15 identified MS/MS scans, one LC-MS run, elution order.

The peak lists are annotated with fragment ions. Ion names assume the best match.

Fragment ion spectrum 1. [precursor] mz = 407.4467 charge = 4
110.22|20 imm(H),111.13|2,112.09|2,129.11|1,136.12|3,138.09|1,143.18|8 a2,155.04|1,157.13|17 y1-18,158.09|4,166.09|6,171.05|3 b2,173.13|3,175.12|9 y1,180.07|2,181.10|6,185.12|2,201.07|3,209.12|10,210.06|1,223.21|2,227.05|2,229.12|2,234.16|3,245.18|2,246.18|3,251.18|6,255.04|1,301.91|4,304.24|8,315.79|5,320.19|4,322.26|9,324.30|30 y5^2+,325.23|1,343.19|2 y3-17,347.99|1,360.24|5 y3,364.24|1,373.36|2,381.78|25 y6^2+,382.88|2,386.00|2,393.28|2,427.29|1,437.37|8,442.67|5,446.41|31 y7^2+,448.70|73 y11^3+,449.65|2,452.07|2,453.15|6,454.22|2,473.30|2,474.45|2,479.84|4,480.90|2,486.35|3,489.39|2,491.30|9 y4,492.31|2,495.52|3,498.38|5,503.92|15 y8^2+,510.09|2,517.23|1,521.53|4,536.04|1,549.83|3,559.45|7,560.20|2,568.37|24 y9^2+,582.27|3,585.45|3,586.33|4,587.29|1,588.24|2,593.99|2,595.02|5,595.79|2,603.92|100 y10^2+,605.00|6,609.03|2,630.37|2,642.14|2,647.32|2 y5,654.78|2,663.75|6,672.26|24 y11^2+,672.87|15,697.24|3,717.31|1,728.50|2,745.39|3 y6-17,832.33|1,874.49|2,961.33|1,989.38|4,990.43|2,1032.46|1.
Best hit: VAIHAEDEDRMNAR
Match confidence: confident
Alternative assignments: -
Precursor mass error: -0.2 ppm

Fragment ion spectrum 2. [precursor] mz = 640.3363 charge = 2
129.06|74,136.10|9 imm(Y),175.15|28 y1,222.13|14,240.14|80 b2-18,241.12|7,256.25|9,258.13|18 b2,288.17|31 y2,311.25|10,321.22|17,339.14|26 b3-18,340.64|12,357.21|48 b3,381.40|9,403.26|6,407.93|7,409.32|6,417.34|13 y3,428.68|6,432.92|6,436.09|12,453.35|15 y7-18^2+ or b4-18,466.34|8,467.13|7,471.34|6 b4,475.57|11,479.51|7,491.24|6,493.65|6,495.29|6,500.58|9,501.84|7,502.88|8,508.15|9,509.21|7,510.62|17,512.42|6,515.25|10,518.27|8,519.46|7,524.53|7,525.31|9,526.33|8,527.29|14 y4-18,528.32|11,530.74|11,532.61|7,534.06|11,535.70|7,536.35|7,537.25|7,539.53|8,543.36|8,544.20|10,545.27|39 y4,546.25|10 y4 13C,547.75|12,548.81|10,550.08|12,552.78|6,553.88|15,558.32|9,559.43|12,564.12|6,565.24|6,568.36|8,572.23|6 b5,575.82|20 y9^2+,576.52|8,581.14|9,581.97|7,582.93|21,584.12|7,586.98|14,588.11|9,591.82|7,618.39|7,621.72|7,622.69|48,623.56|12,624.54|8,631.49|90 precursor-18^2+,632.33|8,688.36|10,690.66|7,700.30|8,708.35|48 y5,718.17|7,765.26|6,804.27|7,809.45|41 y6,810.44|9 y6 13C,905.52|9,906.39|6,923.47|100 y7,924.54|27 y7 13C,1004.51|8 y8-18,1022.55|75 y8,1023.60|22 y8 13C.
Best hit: EKVNTYQEIR
Match confidence: confident
Alternative assignments: -
Precursor mass error: +1.0 ppm

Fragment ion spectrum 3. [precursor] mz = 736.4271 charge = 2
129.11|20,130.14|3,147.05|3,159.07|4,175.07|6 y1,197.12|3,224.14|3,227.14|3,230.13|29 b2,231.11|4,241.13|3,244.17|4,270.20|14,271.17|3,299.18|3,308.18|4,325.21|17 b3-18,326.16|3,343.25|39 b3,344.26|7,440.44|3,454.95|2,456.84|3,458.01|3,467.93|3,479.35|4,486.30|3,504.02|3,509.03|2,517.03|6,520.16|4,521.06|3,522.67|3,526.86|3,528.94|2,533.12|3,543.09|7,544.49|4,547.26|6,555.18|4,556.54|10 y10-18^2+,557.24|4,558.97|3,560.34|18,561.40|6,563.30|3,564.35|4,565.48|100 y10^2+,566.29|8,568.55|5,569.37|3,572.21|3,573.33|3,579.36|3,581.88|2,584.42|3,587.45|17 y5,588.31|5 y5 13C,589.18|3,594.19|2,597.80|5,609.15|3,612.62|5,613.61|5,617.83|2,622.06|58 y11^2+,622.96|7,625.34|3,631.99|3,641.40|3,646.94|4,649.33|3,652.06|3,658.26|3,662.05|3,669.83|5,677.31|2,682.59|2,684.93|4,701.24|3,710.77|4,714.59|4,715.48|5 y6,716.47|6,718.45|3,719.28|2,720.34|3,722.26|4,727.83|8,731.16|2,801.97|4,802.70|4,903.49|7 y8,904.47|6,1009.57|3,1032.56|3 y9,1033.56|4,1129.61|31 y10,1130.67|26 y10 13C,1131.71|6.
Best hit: TKLPETSKPTLTR
Match confidence: confident
Alternative assignments: -
Precursor mass error: -0.6 ppm

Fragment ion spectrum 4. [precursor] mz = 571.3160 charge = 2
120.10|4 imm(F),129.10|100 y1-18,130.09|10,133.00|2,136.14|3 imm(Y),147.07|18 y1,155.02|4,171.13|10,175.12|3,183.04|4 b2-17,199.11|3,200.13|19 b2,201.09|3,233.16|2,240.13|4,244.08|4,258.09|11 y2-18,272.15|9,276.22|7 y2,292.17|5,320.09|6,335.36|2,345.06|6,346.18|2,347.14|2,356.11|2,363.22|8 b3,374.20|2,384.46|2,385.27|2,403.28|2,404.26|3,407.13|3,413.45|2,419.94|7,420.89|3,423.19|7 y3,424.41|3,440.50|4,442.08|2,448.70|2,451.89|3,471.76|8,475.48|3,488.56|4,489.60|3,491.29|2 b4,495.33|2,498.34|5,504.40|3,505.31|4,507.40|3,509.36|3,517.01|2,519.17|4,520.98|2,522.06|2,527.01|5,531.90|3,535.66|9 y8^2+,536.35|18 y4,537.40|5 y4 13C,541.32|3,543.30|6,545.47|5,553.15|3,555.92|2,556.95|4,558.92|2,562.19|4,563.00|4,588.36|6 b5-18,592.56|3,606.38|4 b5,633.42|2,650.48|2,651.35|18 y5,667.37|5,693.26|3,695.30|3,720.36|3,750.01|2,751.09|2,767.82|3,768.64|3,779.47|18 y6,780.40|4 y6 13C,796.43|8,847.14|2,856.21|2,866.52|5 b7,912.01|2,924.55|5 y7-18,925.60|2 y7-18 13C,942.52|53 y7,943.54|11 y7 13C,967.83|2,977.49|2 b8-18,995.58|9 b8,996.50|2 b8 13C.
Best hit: AKYKDLFEK
Match confidence: confident
Alternative assignments: -
Precursor mass error: -0.4 ppm

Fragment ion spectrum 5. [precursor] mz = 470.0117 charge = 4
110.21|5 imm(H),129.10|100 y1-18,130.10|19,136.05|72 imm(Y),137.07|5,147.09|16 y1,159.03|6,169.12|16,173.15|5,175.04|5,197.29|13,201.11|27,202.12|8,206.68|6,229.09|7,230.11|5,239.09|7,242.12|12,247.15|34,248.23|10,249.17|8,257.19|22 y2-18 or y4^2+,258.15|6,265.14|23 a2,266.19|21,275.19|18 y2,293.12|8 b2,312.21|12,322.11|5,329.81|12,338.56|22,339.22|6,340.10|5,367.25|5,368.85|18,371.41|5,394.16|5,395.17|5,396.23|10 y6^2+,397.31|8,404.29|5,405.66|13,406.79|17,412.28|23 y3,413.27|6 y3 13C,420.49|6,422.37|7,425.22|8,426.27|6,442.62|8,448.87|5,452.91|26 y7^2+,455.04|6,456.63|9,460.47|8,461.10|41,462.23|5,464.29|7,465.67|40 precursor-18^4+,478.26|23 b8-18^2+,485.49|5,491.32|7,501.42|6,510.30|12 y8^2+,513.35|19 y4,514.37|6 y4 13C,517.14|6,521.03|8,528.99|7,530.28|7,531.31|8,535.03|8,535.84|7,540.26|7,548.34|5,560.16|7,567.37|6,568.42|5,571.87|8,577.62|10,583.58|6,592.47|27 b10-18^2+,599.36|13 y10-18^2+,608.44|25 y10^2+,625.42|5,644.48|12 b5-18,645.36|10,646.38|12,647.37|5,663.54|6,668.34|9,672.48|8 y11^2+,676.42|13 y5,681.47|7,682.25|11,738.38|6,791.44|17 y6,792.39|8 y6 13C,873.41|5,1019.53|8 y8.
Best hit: EYLKKPVDIDYTHKK
Match confidence: confident
Alternative assignments: -
Precursor mass error: +4.4 ppm

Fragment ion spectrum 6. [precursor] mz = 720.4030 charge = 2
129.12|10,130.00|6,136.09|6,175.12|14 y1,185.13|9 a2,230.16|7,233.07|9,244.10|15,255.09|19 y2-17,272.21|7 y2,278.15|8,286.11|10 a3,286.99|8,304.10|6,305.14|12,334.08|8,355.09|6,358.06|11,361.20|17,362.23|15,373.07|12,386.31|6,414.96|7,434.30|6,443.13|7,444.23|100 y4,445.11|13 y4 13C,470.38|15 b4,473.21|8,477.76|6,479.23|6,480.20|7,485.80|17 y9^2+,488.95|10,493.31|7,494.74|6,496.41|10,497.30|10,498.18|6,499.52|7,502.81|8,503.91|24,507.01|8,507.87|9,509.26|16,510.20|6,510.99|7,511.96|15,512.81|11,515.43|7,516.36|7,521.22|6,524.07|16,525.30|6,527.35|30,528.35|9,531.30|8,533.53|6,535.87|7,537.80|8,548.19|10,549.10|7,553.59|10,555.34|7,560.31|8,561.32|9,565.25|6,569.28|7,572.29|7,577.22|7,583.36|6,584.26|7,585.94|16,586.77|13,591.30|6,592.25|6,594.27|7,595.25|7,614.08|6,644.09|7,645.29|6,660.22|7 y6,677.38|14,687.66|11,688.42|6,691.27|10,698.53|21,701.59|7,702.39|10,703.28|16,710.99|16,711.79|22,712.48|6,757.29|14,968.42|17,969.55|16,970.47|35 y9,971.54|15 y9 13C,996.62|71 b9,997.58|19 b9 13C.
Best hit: VLTRPNVTDTAPR
Match confidence: confident
Alternative assignments: -
Precursor mass error: +1.5 ppm

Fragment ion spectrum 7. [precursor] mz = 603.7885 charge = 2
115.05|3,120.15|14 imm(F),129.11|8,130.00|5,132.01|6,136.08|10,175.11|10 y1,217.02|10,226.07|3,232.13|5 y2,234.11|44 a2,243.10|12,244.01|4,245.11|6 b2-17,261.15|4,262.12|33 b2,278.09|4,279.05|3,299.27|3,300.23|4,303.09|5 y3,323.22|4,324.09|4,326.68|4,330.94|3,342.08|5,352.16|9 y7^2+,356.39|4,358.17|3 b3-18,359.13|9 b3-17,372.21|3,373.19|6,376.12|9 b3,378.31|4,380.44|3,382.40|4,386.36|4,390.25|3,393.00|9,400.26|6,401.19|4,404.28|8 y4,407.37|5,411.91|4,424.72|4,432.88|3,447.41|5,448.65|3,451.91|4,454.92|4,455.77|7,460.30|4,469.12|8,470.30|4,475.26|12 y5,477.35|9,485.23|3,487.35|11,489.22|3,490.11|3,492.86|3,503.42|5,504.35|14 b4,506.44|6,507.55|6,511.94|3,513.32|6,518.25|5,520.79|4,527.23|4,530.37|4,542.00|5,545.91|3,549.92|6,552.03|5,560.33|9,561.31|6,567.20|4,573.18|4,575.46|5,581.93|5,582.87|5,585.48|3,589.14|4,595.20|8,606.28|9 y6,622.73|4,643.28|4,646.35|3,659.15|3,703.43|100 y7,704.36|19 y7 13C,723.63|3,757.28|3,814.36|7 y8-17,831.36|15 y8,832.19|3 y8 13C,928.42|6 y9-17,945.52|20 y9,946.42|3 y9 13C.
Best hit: NFNQPMATAGR
Match confidence: confident
Alternative assignments: -
Precursor mass error: +1.1 ppm

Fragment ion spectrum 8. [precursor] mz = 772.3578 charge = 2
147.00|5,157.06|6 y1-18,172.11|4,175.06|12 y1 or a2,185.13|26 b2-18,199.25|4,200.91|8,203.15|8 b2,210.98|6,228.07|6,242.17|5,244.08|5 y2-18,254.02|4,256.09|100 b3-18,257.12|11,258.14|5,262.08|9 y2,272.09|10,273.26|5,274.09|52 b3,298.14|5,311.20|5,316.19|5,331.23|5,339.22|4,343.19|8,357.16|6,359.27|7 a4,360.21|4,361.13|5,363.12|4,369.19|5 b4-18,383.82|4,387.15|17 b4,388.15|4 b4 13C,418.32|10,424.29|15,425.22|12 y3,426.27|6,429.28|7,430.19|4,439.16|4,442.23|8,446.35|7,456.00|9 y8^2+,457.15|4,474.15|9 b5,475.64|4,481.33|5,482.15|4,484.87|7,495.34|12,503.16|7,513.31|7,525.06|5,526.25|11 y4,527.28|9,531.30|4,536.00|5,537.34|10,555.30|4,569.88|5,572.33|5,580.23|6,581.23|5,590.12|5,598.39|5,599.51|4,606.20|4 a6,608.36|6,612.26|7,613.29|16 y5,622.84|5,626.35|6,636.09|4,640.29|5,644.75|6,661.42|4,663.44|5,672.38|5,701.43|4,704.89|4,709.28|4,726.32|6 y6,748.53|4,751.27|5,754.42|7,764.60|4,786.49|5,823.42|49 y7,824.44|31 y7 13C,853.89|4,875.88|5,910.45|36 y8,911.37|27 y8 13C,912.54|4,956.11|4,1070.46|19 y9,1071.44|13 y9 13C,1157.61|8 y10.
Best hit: DSALSC(+57.02)SPLSTYSR
Match confidence: confident
Alternative assignments: -
Precursor mass error: +1.7 ppm

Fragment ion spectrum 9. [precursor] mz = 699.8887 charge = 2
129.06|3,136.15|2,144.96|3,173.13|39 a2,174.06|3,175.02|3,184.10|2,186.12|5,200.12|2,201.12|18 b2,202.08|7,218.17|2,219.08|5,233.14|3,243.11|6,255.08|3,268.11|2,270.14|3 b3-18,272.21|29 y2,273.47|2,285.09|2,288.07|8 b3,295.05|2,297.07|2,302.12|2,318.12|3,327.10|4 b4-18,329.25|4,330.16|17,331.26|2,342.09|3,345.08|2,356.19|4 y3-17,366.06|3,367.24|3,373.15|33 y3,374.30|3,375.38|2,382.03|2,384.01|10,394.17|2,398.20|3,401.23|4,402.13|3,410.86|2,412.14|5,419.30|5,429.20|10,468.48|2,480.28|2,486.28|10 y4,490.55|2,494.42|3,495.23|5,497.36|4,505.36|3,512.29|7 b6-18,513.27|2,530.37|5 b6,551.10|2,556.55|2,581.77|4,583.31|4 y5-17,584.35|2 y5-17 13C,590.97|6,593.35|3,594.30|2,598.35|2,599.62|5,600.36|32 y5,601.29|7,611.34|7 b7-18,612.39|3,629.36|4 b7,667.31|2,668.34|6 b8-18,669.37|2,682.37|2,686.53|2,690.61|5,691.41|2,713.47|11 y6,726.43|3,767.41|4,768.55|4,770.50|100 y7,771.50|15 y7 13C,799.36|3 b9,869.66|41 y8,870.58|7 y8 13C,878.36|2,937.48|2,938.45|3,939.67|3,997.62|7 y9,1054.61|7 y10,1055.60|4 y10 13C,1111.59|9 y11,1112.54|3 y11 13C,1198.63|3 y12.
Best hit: SLSGGQVGINITPR
Match confidence: confident
Alternative assignments: -
Precursor mass error: +0.1 ppm

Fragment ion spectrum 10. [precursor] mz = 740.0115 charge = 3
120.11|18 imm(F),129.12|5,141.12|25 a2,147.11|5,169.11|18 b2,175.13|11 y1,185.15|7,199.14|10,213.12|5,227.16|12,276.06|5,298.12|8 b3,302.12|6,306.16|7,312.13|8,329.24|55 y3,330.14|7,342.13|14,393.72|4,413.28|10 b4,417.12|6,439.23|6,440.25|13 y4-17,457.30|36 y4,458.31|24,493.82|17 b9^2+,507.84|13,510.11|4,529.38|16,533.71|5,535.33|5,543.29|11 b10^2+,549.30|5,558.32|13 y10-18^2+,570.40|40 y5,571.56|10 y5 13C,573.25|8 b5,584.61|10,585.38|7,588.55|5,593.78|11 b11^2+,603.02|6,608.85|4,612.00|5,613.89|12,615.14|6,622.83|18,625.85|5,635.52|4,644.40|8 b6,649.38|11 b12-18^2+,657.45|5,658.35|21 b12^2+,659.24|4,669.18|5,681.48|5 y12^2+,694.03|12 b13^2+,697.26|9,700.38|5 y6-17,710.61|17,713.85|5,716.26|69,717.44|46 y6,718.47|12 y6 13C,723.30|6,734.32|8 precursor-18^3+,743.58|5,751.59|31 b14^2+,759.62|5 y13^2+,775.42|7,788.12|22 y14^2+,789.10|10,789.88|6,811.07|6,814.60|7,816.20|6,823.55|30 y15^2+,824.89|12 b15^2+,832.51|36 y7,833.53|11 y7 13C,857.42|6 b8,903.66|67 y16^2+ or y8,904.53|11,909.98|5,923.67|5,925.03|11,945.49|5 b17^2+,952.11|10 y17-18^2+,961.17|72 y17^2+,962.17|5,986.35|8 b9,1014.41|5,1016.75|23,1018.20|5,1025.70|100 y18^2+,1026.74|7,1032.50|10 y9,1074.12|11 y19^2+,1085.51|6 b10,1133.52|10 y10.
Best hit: APEDC(+57.02)AGREVTEADFLQPGR
Match confidence: confident
Alternative assignments: -
Precursor mass error: +0.3 ppm

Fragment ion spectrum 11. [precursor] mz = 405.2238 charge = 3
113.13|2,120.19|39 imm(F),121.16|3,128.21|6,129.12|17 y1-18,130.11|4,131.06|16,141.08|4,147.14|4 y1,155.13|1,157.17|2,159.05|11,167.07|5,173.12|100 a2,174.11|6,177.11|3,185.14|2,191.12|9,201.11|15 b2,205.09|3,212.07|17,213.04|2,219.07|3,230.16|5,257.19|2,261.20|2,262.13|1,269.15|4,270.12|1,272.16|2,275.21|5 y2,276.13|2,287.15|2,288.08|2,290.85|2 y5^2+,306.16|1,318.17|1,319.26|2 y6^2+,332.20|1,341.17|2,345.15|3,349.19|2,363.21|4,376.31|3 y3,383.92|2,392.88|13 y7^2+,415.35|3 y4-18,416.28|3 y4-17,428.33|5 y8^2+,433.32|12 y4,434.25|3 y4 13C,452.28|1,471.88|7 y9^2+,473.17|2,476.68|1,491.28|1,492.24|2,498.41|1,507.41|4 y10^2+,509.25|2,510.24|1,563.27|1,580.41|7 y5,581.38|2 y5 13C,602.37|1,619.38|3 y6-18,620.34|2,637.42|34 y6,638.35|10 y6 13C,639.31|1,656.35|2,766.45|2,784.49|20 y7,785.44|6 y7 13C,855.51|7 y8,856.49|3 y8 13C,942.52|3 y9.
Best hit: SLASAFGFGTKK
Match confidence: confident
Alternative assignments: -
Precursor mass error: -0.6 ppm

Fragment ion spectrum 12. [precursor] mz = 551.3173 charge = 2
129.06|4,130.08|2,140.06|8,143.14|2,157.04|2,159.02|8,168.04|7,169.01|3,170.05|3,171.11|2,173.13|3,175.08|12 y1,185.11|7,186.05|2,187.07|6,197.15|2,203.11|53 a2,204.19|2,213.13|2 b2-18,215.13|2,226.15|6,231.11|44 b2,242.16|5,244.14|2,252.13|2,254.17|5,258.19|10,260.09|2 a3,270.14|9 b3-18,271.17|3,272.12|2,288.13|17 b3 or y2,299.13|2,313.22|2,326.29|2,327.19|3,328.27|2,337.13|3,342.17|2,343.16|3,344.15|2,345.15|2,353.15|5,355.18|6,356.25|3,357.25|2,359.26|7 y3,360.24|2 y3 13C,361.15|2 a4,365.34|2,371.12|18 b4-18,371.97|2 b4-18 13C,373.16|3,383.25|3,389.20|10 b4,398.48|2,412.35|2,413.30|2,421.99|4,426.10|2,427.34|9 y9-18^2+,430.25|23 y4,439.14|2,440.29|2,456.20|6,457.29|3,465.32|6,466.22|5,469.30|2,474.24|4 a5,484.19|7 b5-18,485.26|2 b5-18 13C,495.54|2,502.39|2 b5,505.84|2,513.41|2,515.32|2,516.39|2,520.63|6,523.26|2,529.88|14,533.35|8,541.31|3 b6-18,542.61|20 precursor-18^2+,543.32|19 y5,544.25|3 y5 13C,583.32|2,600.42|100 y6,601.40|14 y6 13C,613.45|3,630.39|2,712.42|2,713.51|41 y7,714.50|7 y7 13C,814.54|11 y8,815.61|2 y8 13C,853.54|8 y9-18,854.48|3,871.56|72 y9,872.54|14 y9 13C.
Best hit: TEGTIGLAALR
Match confidence: confident
Alternative assignments: -
Precursor mass error: +1.0 ppm

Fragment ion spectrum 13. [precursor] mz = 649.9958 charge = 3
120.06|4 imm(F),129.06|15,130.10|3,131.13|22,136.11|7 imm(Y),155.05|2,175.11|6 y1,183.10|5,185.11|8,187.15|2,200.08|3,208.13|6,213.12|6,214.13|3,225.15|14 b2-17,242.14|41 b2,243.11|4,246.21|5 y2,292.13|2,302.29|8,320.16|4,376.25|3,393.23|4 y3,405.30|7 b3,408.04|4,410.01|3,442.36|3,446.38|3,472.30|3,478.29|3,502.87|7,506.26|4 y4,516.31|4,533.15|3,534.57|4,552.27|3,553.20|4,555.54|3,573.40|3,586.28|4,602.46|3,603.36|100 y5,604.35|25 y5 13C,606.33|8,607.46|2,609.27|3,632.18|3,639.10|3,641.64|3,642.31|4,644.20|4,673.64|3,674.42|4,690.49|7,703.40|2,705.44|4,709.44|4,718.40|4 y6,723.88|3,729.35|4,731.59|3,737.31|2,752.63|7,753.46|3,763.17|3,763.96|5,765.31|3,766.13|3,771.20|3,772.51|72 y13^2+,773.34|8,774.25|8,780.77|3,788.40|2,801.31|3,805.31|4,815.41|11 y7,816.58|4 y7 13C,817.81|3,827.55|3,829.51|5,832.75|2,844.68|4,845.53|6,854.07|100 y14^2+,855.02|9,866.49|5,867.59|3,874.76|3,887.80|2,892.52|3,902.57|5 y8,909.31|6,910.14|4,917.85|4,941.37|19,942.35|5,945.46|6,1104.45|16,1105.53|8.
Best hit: LQYPVRC(+57.02)ESPDPLFAR
Match confidence: confident
Alternative assignments: -
Precursor mass error: -0.9 ppm

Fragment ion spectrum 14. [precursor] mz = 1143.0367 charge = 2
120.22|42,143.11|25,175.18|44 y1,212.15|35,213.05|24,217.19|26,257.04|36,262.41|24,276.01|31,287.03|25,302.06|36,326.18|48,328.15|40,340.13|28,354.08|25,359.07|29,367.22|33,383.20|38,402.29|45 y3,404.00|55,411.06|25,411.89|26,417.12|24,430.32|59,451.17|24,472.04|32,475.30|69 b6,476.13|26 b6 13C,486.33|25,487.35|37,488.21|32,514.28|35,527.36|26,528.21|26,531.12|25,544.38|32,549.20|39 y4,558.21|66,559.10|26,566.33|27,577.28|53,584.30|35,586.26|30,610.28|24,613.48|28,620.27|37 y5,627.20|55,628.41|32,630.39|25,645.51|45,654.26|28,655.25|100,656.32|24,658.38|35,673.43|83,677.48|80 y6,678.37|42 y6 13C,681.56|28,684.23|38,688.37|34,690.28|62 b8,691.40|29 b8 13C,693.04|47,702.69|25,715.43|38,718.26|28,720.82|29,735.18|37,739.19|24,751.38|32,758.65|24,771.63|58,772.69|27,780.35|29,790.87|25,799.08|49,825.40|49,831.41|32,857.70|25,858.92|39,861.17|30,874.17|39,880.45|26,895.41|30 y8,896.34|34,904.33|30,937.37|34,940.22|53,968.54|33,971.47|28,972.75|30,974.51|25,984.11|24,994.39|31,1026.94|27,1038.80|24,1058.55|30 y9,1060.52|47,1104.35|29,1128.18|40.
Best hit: FAAGGATNPDPEVYAFGAM(+15.99)QVR
Match confidence: confident
Alternative assignments: -
Precursor mass error: +0.3 ppm

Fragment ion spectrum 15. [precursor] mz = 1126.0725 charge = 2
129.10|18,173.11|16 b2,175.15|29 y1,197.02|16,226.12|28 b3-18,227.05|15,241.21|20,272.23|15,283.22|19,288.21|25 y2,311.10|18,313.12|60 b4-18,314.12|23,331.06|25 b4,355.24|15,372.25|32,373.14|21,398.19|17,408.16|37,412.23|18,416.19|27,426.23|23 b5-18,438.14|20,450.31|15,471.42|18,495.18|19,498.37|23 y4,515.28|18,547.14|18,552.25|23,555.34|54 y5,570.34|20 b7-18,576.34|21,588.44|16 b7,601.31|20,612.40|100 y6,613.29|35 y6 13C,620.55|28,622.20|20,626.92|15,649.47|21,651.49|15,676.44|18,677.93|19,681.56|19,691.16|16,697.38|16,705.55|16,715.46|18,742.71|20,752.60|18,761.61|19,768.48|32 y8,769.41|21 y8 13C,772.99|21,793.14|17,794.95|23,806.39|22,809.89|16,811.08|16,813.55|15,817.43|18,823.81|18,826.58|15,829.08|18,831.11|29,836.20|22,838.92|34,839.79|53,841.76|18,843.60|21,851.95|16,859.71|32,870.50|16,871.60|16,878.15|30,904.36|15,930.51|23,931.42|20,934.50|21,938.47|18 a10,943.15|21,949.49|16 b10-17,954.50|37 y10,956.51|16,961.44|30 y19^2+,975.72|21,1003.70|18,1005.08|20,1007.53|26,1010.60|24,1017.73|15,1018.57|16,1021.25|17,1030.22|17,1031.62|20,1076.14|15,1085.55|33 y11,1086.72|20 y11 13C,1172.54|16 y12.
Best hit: ATASIGSYNTISMDAGVGGPLIR
Match confidence: confident
Alternative assignments: -
Precursor mass error: -0.4 ppm

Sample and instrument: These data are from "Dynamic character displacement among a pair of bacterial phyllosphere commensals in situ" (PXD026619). Organisms in this study: Rhizobium sp. Leaf68 and Sphingomonas sp. Leaf257. Two leaf commensal bacteria, Sphingomonas Leaf257 and Rhizobium Leaf68, were recovered from Arabidopsis phyllosphere after mono- or co-colonization and their proteomes compared. Growth on agar served as a reference to in planta conditions. The aim was to test whether co-occurrence shifts proteome allocation. Proteolysis: trypsin. The fragmentation method was HCD, and the measurements were made on Orbitrap Fusion. Fragment m/z values are accurate only to about 0.5.